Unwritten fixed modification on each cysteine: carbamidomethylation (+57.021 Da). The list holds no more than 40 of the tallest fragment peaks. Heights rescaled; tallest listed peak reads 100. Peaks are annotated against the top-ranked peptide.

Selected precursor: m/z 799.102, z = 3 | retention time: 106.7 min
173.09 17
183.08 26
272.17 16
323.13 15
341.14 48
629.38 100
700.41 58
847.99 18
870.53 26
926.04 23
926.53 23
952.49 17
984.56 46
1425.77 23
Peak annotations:
- y2 +PR, 272.17
- y5 +PLF, 629.38
- y6 +A, 700.41
- y8 +GL, 870.53
- y9 +N, 984.56
- y14, 1425.77
- y16^2 +LR, 847.99
- y18^2 +GV, 926.04
- b2-H2O, 183.08
- b4-H2O, 341.14
- a2, 173.09
Peptide: EAGTWGVLRPGTSVNGLAPLFPR
Estimated confidence: 0.90
Formula: C109H171N31O30
Calculated mass: 2394.2808 Da
Explained intensity: 88%
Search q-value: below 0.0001
Protein: Methionine--tRNA ligase (metG, A0AAD3X567)
Location: 503-525
Order not fixed by the main ion series: E1-W5, G6-V7, L8-R9, P10-V14, G16-L17, P19-F21, P22-R23

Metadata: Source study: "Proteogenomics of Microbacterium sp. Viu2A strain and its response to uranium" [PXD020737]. The sample was sourced from Microbacterium sp. Conditions of this sample: strain: Viu2A. Proteolysis: trypsin. Instrument of acquisition: Q Exactive HF.